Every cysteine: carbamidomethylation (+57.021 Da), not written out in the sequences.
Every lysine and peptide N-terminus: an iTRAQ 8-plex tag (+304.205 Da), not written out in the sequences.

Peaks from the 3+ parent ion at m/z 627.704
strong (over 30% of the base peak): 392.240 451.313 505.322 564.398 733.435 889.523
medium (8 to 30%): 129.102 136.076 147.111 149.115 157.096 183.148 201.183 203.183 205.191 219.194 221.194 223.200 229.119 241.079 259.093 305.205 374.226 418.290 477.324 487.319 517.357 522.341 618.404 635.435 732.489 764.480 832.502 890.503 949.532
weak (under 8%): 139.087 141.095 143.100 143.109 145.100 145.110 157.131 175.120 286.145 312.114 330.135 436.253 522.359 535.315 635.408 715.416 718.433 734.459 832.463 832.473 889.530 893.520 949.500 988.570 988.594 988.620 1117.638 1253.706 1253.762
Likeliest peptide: SILDVGVEEAIK (confident)
PTMs: only the fixed ones; Molecular formula: C70[13C]14H145N19[15N]2O26; Explained intensity: 53%; Backbone bonds with an ion: 11 of 11; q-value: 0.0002; Protein match: S-adenosylmethionine-dependent nucleotide dehydratase RSAD2 (RSAD2, A0ABI7VQS0); Residues: 325-336; Precursor neutral mass: 1880.090 Da
Peaks accounted for: 451.313 [y1 +K], 564.398 [y2 +I], 635.435 [y3 +A], 764.480 [y4 +E], 893.520 [y5 +E], 392.240 [b1 +S], 505.322 [b2 +I], 618.404 [b3 +L], 733.435 [b4 +D], 832.502 [b5 +V], 889.530 [b6 +G], 988.594 [b7 +V], 1117.638 [b8 +E], 374.226 [y4-NH3²⁺], 487.319 [b2-H2O], 715.416 [b4-H2O], 477.324 [a2], 129.102 [int. VG-CO], 157.096 [int. VG], 229.119 [int. LD], 241.079 [int. EE-H2O], 259.093 [int. EE]

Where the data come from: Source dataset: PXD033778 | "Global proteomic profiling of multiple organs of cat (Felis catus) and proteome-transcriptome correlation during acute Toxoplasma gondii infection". The sample analysed here came from Felis catus. The sample: time: 7 days post-infection. Enzyme used for proteolysis: trypsin. The peptides were measured on TripleTOF 5600.